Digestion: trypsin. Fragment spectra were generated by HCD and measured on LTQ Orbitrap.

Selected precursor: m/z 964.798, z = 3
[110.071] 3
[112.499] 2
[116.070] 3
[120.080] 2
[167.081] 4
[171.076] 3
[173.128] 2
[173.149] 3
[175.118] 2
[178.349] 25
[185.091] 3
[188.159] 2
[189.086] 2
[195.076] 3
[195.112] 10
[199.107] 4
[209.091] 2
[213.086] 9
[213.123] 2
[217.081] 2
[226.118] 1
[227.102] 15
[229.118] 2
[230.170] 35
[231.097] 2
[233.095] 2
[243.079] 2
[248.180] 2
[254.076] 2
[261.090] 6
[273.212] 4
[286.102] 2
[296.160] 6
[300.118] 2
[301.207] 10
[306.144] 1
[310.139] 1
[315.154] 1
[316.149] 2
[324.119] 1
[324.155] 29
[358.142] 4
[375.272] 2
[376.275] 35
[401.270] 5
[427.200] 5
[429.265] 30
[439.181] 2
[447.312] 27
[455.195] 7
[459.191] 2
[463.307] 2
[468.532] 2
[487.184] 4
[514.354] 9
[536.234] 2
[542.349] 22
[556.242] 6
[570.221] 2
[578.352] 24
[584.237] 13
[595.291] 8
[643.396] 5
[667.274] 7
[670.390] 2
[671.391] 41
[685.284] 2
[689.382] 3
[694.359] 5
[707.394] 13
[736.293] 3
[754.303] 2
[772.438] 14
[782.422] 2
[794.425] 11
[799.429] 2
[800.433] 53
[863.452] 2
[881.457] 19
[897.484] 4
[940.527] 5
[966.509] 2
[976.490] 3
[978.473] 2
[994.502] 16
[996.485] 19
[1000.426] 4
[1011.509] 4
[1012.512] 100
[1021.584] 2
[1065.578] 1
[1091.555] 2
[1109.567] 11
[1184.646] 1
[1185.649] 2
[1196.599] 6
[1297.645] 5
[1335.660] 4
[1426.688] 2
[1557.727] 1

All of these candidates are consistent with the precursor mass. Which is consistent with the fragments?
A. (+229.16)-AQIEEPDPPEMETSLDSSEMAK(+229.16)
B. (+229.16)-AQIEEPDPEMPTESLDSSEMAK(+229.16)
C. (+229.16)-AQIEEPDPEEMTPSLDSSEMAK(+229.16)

Answer: A
Matched b and y fragment ions: 20 for A, 17 for B and 16 for C.

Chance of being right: 0.99
Assignments: 171.076 is internal-TS-H2O, 185.091 is internal-PD-CO, 189.086 is internal-TS, 195.112 is internal-PP, 199.107 is internal-EP-CO, 209.091 is internal-EP-H2O, 213.086 is internal-PD, 217.081 is internal-SE, 227.102 is internal-EP, 229.118 is internal-LD, 230.170 is whole tag, 231.097 is internal-ET, 233.095 is internal-EM-CO, 243.079 is internal-EM-H2O, 261.090 is internal-EM, 273.212 is a1, 301.207 is b1, 306.144 is internal-PPE-H2O, 310.139 is internal-PDP, 316.149 is internal-SLD, 324.155 is internal-PPE, 358.142 is internal-PEM, 376.275 is y1, 401.270 is a2, 429.265 is b2, 439.181 is internal-EPDP, 447.312 is y2, 455.195 is internal-PPEM, 487.184 is internal-PEME, 514.354 is a3, 536.234 is internal-PDPPE, 542.349 is b3, 578.352 is y3, 584.237 is internal-PPEME, 643.396 is a4, 667.274 is internal-PDPPEM, 671.391 is b4, 685.284 is internal-PPEMET, 689.382 is y4-H2O, 707.394 is y4, 772.438 is a5, 782.422 is b5-H2O, 794.425 is y5, 800.433 is b5, 863.452 is y6-H2O, 881.457 is y6, 897.484 is b6, 978.473 is y7-H2O, 994.502 is b7-H2O, 996.485 is y7, 1012.512 is b7, 1091.555 is b8-H2O, 1109.567 is b8, 1196.599 is y9, 1297.645 is y10, 1335.660 is b10, 1426.688 is y11, 1557.727 is y12